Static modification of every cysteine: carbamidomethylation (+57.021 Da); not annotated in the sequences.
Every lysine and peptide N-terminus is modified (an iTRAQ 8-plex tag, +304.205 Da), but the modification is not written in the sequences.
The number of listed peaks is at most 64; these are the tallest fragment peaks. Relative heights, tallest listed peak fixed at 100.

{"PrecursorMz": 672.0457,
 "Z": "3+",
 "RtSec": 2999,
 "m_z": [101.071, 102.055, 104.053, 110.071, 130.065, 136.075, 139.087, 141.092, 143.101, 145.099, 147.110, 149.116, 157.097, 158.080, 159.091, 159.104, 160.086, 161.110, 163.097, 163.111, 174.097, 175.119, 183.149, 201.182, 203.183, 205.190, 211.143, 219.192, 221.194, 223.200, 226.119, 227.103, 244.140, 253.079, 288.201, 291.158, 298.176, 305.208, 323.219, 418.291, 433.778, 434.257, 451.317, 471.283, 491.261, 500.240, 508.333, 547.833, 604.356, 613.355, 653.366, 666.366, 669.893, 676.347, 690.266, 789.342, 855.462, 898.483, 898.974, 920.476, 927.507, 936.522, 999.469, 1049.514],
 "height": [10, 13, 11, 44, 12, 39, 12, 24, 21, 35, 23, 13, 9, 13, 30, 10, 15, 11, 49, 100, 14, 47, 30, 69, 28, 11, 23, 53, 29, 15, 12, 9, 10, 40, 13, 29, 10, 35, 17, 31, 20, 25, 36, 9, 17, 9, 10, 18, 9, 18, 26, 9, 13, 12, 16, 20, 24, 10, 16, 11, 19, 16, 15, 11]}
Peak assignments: 101.071 -> Q immonium, 102.055 -> E immonium, 104.053 -> M immonium, 175.119 -> y1, 433.778 -> b2^2+, 434.257 -> b1, 547.833 -> b4^2+, 604.356 -> b5-H2O^2+, 613.355 -> b5^2+, 666.366 -> precursor-NH3^3+, 669.893 -> b6^2+, 676.347 -> y5, 920.476 -> y7, 1049.514 -> y8
Best match: EKVEMILEQMR (fairly confident)
Modifications: only the fixed ones; Molecular formula: C73[13C]14H152N22[15N]2O25S2; Error: -3.0 ppm; Explained intensity: 16%; Backbone bonds with an ion: 7 of 10; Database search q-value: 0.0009; Organism: Penaeus vannamei; Measured neutral mass: 2013.115 Da; Order taken from the database: L7-M10

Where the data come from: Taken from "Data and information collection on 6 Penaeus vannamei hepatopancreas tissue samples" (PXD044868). In terms of species, the sample is from Penaeus vannamei. Sample conditions: material: hepatopancreas; treatment: white spot syndrome virus infection; time: 12 h post infection. Protein cleavage by trypsin. Note that the instrument was Q Exactive HF.